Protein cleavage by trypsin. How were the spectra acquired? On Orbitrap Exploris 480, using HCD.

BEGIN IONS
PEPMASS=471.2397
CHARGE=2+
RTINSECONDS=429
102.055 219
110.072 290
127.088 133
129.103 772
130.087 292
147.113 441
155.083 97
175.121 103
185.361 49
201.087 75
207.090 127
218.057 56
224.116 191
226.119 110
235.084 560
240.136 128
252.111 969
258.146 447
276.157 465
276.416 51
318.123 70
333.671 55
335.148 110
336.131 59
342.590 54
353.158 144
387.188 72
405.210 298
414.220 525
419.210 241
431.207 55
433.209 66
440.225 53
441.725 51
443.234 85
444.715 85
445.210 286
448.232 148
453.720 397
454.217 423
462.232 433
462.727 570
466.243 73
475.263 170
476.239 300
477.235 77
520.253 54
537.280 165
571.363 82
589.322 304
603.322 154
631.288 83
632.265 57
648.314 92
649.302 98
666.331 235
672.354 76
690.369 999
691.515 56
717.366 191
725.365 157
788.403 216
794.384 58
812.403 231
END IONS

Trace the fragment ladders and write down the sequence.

Precursor at m/z 471.2397 and 2+, hence neutral mass 940.465 Da.

Starting from water plus a proton (19.018), the y series reads from the C-terminus:
y1 147.113: +128.095 = K
y2 276.157: +129.044 = E
y4 476.239: +200.082 = a gap that may be A + E (this step gives no order)
y5 589.322: +113.083 = L/I
y6 690.369: +101.047 = T
Intact peptide (MH+) less the final y ion: 251.10 = a gap that may be H + N (this step gives no order)

b ions: N-terminus first, starting mass one proton (1.007):
b2 252.111: +251.104 = a gap that may be H + N (this step gives no order)
b3 353.158: +101.047 = T
b4 466.243: +113.085 = L/I
b5 537.280: +71.037 = A
Subtracting water and the last b ion from MH+: 386.18 = an unread stretch

Between the cleavages of b 537.280 and y 276.157, by the precursor mass: 129.04 = E

Result: [251.104]TLAEEK, incomplete where a mass is shown. I and L are not distinguished.

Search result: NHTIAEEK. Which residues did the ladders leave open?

The gap of 251.104 is NH, calculated 251.102.
Peptide mass: 940.461 Da (calculated).

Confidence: almost certain
Explained peaks:
| m/z | ion |
|---|---|
| 147.113 | y1 |
| 276.157 | y2 |
| 476.239 | y4 |
| 589.322 | y5 |
| 690.369 | y6 |
| 414.220 | y7²⁺ |
| 252.111 | b2 |
| 353.158 | b3 |
| 466.243 | b4 |
| 537.280 | b5 |
| 129.103 | y1-H2O |
| 130.087 | y1-NH3 |
| 258.146 | y2-H2O |
| 387.188 | y3-H2O |
| 672.354 | y6-H2O |
| 405.210 | y7-H2O²⁺ |
| 235.084 | b2-NH3 |
| 335.148 | b3-H2O |
| 336.131 | b3-NH3 |
| 448.232 | b4-H2O |
| 520.253 | b5-NH3 |
| 648.314 | b6-H2O |
| 649.302 | b6-NH3 |
| 224.116 | a2 |
| 462.232 | prec-H2O²⁺ |
| 462.727 | prec-NH3²⁺ |
| 201.087 | int AE |
| 102.055 | E immonium |
| 110.072 | H immonium |